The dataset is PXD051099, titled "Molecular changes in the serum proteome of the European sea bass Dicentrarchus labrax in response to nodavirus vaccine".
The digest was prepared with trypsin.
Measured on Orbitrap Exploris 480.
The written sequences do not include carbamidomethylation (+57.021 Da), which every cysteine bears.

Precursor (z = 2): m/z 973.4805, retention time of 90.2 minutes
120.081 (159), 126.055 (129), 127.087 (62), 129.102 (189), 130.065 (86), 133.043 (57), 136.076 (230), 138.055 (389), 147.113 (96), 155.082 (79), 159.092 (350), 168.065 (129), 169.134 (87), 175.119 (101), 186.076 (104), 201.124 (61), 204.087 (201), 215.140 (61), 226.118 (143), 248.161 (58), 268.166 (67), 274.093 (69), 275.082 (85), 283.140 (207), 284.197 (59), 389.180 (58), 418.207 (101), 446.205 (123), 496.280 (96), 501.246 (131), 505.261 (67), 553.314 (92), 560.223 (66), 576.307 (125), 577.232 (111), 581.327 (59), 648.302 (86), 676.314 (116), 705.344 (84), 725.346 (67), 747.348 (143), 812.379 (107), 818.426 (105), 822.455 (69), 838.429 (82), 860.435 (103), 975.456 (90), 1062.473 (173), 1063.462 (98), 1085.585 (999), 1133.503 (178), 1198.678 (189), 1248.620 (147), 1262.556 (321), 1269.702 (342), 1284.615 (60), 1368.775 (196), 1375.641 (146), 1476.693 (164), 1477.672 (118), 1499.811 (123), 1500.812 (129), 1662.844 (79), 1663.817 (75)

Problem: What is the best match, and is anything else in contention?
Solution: LGIWTIEASYSNDFTTK
Match probability: 0.99
Close rivals: none

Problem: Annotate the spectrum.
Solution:
m/z 120.081: immonium F
m/z 129.102: y1-H2O
m/z 136.076: immonium Y
m/z 147.113: y1
m/z 159.092: immonium W
m/z 248.161: y2
m/z 284.197: b3
m/z 496.280: y4
m/z 553.314: b5-H2O
m/z 725.346: y6
m/z 812.379: y7
m/z 1062.473: y9
m/z 1133.503: y10
m/z 1262.556: y11
m/z 1375.641: y12
m/z 1476.693: y13

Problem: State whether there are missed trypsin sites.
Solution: Missed sites: 0.